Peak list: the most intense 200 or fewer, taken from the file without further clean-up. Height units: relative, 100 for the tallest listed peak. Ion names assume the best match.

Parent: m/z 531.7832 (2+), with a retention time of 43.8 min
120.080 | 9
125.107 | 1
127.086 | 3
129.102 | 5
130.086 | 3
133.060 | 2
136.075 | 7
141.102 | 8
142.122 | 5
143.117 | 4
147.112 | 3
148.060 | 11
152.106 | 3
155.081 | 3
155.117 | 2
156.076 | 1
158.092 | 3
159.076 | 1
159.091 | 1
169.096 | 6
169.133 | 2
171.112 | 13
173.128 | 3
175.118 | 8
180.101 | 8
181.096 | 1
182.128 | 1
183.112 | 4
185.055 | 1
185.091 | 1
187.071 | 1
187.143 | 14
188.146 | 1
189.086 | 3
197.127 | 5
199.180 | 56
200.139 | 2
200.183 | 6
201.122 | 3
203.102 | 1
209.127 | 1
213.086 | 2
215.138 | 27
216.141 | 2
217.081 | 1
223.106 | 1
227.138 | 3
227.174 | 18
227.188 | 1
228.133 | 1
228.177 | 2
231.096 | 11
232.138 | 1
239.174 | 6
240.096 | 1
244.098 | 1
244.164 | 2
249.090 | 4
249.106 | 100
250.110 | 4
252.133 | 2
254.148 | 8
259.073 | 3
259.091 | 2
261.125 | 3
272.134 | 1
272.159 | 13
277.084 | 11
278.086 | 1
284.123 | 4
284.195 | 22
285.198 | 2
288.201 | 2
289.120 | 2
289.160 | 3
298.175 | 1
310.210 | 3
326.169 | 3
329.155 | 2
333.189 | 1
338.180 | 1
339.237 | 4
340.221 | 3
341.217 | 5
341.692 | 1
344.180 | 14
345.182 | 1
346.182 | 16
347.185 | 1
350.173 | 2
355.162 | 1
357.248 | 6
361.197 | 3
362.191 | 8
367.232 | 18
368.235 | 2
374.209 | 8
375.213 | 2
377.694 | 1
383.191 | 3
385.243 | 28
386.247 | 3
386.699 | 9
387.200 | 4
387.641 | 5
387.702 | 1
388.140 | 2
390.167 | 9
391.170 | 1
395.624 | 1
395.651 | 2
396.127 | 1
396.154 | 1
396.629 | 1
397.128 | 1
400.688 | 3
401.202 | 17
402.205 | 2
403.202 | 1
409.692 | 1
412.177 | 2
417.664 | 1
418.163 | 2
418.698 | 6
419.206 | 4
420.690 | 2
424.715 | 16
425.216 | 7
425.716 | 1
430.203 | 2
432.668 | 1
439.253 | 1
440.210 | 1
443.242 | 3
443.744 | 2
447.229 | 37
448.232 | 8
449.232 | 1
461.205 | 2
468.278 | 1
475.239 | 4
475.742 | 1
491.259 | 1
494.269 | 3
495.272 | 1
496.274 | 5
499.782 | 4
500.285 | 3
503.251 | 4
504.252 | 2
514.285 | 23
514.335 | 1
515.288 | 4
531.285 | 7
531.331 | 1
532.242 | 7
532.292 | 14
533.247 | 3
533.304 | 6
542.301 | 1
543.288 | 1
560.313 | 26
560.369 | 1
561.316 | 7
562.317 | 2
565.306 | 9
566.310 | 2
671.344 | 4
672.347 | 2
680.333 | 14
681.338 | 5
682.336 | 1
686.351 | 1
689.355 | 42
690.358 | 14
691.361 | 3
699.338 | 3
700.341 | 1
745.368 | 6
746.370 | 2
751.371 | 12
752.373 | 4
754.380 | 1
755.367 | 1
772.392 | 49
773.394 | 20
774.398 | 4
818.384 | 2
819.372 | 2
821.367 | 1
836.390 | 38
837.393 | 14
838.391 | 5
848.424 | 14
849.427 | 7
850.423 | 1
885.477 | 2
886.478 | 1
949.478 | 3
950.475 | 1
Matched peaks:
| m/z | ion |
|---|---|
| 158.092 | y1-NH3 |
| 175.118 | y1 |
| 199.180 | a2 |
| 200.183 | a2 isotope |
| 227.174 | b2 |
| 228.177 | b2 isotope |
| 232.138 | y2 |
| 254.148 | internal LTG-H2O |
| 272.134 | y3-NH3 |
| 272.159 | internal LTG |
| 289.160 | y3 |
| 310.210 | b3-CH4SO |
| 326.169 | internal ELT-H2O |
| 329.155 | y4-NH3 |
| 344.180 | internal ELT |
| 345.182 | internal ELT isotope |
| 346.182 | y4 |
| 347.185 | y4 isotope |
| 374.209 | b3 |
| 375.213 | b3 isotope |
| 386.699 | y8-CH4SO++ |
| 387.200 | y8-CH4SO++ isotope |
| 387.702 | y8-CH4SO++ 2nd isotope |
| 390.167 | internal IM(ox)E |
| 391.170 | internal IM(ox)E isotope |
| 401.202 | internal ELTG |
| 402.205 | internal ELTG isotope |
| 409.692 | y8-H2O++ |
| 418.698 | y8++ |
| 430.203 | y5-NH3 |
| 439.253 | b4-CH4SO |
| 443.242 | y9-CH4SO++ |
| 443.744 | y9-CH4SO++ isotope |
| 447.229 | y5 |
| 448.232 | y5 isotope |
| 449.232 | y5 2nd isotope |
| 475.239 | y9++ |
| 475.742 | y9++ isotope |
| 499.782 | parent-CH4SO++ |
| 500.285 | parent-CH4SO++ isotope |
| 503.251 | b4 |
| 504.252 | b4 isotope |
| 542.301 | y6-H2O |
| 543.288 | y6-NH3 |
| 560.313 | y6 |
| 561.316 | y6 isotope |
| 562.317 | y6 2nd isotope |
| 671.344 | y7-H2O |
| 672.347 | y7-H2O isotope |
| 689.355 | y7 |
| 690.358 | y7 isotope |
| 691.361 | y7 2nd isotope |
| 772.392 | y8-CH4SO |
| 773.394 | y8-CH4SO isotope |
| 774.398 | y8-CH4SO 2nd isotope |
| 818.384 | y8-H2O |
| 836.390 | y8 |
| 837.393 | y8 isotope |
| 838.391 | y8 2nd isotope |
| 885.477 | y9-CH4SO |
| 886.478 | y9-CH4SO isotope |
| 949.478 | y9 |
| 950.475 | y9 isotope |
Call: LIM(ox)ELTGGGR, near certain, 99%
Calculated mass: 1061.5539 Da; Mass error: -2.0 ppm; Share of listed intensity explained: 44%; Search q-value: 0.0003; Taxon: Mus musculus; Order not shown by the fragments: none

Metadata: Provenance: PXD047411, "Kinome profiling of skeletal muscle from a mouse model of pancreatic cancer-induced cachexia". The sample derives from Mus musculus. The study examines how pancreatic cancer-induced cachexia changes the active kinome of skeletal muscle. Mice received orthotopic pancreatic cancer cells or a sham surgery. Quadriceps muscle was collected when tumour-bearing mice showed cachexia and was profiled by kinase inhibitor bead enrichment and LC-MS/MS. Recorded for this sample: strain: C57BL/6J; material: quadriceps muscle; extract: multiplexed kinase inhibitor bead enrichment. The peptides come from proteins digested with trypsin. Instrument and fragmentation method: Q Exactive HF, HCD.